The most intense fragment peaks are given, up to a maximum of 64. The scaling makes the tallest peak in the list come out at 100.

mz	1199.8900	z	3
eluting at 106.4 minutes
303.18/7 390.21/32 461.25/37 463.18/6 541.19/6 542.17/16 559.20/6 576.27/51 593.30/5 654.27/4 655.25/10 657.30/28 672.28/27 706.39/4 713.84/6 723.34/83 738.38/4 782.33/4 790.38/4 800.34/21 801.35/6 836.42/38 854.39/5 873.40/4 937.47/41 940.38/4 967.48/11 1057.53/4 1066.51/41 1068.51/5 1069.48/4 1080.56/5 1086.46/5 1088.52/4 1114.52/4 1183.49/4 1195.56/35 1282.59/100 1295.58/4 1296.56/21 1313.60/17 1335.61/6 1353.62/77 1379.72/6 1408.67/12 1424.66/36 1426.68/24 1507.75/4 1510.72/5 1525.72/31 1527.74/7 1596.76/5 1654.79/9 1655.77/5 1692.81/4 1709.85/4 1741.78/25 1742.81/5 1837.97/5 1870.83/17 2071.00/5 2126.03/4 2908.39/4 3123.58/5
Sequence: QADEDIQGTQNLLTSIESETAASEETLFN(deam)ASQR
Estimated confidence: almost certain, 99%
Competing matches: n/a
Mods: deamidation on N29 | Chemical formula: C148H237N41O63 | Calculated monoisotopic mass: 3596.6602 Da | Bond coverage: 22 of 32 | Organism: Homo sapiens
Annotation:
mz,ion
303.18,y2 +QR
390.21,y3 +S
461.25,y4 +A
576.27,y5 +N(deam)
723.34,y6 +F
836.42,y7 +L
937.47,y8 +T
1066.51,y9 +E
1195.56,y10 +E
1282.59,y11 +S
1353.62,y12 +A
1424.66,y13 +A
1525.72,y14 +T
1741.78,y16 +SE
1870.83,y17 +E
559.20,b5
672.28,b6 +I
800.34,b7 +Q
1086.46,b10 +GTQ
1313.60,b12 +NL
1426.68,b13 +L
1527.74,b14 +T
1335.61,y12-H2O
2908.39,y27-H2O
541.19,b5-H2O
542.17,b5-NH3
654.27,b6-H2O
655.25,b6-NH3
782.33,b7-H2O
1183.49,b11-NH3
1295.58,b12-H2O
1296.56,b12-NH3
1408.67,b13-H2O
1510.72,b14-NH3
1596.76,b15-H2O
1709.85,b16-H2O

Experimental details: The sample was prepared from Homo sapiens. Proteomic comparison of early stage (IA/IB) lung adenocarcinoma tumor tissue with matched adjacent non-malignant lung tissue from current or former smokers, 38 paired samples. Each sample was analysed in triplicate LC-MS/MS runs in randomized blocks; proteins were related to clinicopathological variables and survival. Sample details: material: lung tissue; clinical group: lung adenocarcinoma tumor; method: nanoLC-MS/MS, Q Exactive Plus, data-dependent, label-free. Proteolysis: trypsin. Method used for fragmentation: HCD.